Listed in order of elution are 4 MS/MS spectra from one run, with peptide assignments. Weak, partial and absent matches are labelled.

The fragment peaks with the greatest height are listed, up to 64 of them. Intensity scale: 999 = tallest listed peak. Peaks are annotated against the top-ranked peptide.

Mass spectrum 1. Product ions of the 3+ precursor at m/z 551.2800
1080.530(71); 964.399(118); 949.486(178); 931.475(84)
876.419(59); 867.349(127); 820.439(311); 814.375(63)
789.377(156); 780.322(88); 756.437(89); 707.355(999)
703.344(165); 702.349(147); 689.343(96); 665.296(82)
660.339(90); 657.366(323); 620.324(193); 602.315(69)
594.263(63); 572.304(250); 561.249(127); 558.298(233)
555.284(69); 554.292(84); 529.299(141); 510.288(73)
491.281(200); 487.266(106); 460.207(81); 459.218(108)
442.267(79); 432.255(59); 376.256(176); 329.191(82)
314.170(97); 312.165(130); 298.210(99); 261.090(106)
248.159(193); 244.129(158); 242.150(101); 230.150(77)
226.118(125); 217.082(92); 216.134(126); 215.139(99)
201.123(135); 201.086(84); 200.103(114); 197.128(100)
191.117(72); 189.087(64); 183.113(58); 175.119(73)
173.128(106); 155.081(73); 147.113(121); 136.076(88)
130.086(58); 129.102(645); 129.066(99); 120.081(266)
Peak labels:
y1 147.113
y2 248.159
y3 376.256
y4 491.281
y5 620.324
y6 707.355
y7 820.439
y8 949.486
y9 1080.530
b4 459.218
b5 572.304
b6 703.344
y1-H2O 129.102
y1-NH3 130.086
y2-H2O 230.150
y5-H2O 602.315
y6-H2O 689.343
y8-H2O 931.475
b3-H2O 312.165
b5-H2O 554.292
b7-H2O 814.375
internal IS-CO 173.128
internal IS-H2O 183.113
internal SE-CO 189.087
internal AE 201.086
internal IS 201.123
internal DK-CO 216.134
internal SE 217.082
internal DK 244.129
internal ME 261.090
internal AEL 314.170
internal KAEL 442.267
Proposed peptide: (+43.01)-SKAELMEISEDKTK
Confidence: 0.99
Modified residues: carbamylation on the N-terminus
Residues whose order the peaks leave open: S1-E4

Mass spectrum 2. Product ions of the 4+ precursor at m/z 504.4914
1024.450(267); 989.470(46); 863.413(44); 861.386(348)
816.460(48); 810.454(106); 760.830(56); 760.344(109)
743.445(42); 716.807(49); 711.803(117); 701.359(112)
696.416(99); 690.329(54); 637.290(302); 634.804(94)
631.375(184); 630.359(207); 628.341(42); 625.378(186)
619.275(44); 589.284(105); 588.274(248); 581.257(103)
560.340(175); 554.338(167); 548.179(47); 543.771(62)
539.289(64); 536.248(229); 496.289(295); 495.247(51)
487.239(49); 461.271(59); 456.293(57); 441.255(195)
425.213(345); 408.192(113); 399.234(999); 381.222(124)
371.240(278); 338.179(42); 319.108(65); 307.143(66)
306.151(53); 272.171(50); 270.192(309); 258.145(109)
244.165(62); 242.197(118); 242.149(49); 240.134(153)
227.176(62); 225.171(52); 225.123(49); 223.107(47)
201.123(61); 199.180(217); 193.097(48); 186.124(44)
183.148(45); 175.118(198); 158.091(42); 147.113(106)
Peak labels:
y1 175.118
y2 338.179
y3 425.213
y4 588.274
y5 701.359
y6 861.386
y7 1024.450
y8++ 581.257
y11++ 711.803
y12++ 760.344
b2 270.192
b3 399.234
b4 496.289
y1-NH3 158.091
y3-NH3 408.192
b3-H2O 381.222
b4-NH3++ 240.134
b9-H2O++ 487.239
a2 242.197
a3 371.240
Proposed peptide: RLEPPSSSHYC(+57.02)LYSYR
Confidence: 0.99
Modified residues: carbamidomethylation on C11
Residues whose order the peaks leave open: R1-L2

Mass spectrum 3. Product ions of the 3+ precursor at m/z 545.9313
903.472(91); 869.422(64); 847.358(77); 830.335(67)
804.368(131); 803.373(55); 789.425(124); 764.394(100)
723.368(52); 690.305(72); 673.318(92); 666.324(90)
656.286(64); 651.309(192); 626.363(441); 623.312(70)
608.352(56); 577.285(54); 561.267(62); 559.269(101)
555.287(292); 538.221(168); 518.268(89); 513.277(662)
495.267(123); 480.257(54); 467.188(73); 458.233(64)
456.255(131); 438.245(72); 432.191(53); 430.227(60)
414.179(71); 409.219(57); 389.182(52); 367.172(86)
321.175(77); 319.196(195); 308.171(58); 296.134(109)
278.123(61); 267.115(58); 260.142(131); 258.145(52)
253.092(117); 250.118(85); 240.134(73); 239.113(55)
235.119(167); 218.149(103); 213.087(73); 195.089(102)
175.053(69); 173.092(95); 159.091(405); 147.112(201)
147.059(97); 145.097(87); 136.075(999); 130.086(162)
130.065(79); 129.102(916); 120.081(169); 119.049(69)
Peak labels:
y1 147.112
y2 218.149
y3 319.196
y4 456.255
y5 513.277
y6 626.363
y7 789.425
y8 903.472
b1 175.053
b3 432.191
b7 847.358
y1-H2O 129.102
y1-NH3 130.086
y4-H2O 438.245
y5-H2O 495.267
y6-H2O 608.352
b3-H2O 414.179
b7-NH3 830.335
a1 147.059
internal TA-CO 145.097
internal TA 173.092
internal GH 195.089
internal HT 239.113
internal KE-H2O 240.134
internal KE 258.145
internal GHT-H2O 278.123
internal GHT 296.134
internal LGH 308.171
internal GHTA 367.172
internal LGHT 409.219
internal KETA 430.227
Imm-Y 136.075
Proposed peptide: (+43.01)-MKETAENYLGHTAK
Confidence: 0.99
Modified residues: carbamylation on the N-terminus
Residues whose order the peaks leave open: K2-E3, T4-E6

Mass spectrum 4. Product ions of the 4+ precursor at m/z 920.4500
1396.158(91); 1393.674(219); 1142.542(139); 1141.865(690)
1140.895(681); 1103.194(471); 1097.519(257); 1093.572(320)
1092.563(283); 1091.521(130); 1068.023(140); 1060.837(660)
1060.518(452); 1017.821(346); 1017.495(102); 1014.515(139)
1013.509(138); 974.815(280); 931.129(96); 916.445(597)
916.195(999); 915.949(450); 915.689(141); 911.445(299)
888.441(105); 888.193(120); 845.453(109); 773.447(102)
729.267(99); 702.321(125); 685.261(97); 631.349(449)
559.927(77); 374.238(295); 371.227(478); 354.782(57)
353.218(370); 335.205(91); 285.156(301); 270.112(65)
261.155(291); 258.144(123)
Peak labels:
y6 631.349
y8 845.453
y19++ 1068.023
y26+++ 1017.495
y27+++ 1060.518
y28+++ 1103.194
y29+++ 1140.895
b2 258.144
b3 371.227
b3-H2O 353.218
b18-H2O++ 1091.521
prec-H2O++++ 915.689
prec-NH3++++ 915.949
prec-NH3++++ 13C 916.195
prec-NH3++++ 13C2 916.445
y26+++ 13C 1017.821
Proposed peptide: EKLQEEMLQREEAENTLQSFRQDVDNASLAR isolated at M+1
Confidence: 0.55
Competing matches: none of these (0.45)

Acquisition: Species of origin: Homo sapiens. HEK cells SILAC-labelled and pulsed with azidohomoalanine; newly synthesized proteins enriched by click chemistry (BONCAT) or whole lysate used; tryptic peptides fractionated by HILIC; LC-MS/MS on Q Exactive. Experimental condition: material: cultured cells; fraction: HILIC fraction 12. Cleavage enzyme: trypsin. The fragments were produced by HCD.